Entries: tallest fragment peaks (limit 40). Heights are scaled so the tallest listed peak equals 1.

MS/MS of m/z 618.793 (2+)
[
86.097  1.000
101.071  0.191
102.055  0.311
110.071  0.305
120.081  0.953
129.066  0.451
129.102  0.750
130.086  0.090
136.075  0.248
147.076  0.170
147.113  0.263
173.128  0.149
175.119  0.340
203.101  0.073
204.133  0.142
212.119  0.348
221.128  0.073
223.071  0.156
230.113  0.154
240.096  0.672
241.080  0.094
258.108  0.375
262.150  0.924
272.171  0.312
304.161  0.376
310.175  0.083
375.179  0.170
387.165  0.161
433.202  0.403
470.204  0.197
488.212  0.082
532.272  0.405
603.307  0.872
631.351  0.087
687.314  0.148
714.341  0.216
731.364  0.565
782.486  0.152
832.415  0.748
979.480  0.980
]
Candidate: EQFTQAVEER [0.90]
Modifications: none
Molecular formula: C52H81N15O20
Theoretical neutral mass: 1235.5782 Da
Explained intensity: 57%
Bonds covered: 8 of 9
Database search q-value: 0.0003
Taxon: Saccharomyces cerevisiae
Observed mass: 1235.571 Da
Fragment matches:
[
86.097  1.000 (unassigned)
101.071  0.191 (imm(Q))
102.055  0.311 (a(1))
110.071  0.305 (unassigned)
120.081  0.953 (imm(F))
129.066  0.451 (unassigned)
129.102  0.750 (unassigned)
130.086  0.090 (unassigned)
136.075  0.248 (unassigned)
147.076  0.170 (unassigned)
147.113  0.263 (unassigned)
173.128  0.149 (unassigned)
175.119  0.340 (y(1))
203.101  0.073 (unassigned)
204.133  0.142 (unassigned)
212.119  0.348 (unassigned)
221.128  0.073 (unassigned)
223.071  0.156 (unassigned)
230.113  0.154 (a(2))
240.096  0.672 (b(2)-H2O)
241.080  0.094 (b(2)-NH3)
258.108  0.375 (b(2))
262.150  0.924 (unassigned)
272.171  0.312 (unassigned)
304.161  0.376 (y(2))
310.175  0.083 (unassigned)
375.179  0.170 (unassigned)
387.165  0.161 (b(3)-H2O)
433.202  0.403 (y(3))
470.204  0.197 (unassigned)
488.212  0.082 (b(4)-H2O)
532.272  0.405 (y(4))
603.307  0.872 (y(5))
631.351  0.087 (unassigned)
687.314  0.148 (b(6)-H2O)
714.341  0.216 (y(6)-NH3)
731.364  0.565 (y(6))
782.486  0.152 (unassigned)
832.415  0.748 (y(7))
979.480  0.980 (y(8))
]

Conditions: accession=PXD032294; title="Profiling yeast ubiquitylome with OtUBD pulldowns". Source organism: Saccharomyces cerevisiae. Conditions of this sample: material: whole cell lysate, affinity pulldown eluate; medium: YPD; time: mid-exponential phase. Enzyme used for proteolysis: trypsin. The mass spectrometer used for acquisition was Q Exactive.